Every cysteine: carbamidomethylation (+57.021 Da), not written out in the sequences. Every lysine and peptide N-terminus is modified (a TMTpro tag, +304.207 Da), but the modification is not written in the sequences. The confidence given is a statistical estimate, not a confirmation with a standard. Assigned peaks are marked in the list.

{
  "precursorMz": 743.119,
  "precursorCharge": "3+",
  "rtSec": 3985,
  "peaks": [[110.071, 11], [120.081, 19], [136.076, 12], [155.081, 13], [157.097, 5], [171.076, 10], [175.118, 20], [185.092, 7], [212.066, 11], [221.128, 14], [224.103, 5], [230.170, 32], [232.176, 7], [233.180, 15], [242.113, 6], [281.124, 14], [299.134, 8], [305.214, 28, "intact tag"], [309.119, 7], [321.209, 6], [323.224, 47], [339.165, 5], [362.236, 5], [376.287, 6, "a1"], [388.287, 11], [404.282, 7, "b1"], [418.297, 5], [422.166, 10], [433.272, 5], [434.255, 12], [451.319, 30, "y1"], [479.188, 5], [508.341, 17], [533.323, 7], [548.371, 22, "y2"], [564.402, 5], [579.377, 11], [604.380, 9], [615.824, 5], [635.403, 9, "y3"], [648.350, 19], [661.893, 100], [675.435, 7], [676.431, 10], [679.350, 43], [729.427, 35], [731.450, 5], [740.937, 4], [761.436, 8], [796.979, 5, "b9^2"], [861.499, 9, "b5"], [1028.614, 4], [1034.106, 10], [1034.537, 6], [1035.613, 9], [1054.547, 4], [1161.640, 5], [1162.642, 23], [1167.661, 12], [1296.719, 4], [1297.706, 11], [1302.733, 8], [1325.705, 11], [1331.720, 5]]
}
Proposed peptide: VQSLEGEKLSPK (highly likely)
Monoisotopic mass: 2226.3405 Da | Cleavages seen: 5 of 11 | Precursor neutral mass: 2226.335 Da

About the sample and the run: Material from Homo sapiens was analysed. Proteins were cut into peptides with trypsin. For these measurements the instrument was Orbitrap Exploris 480 and fragmentation was done by HCD.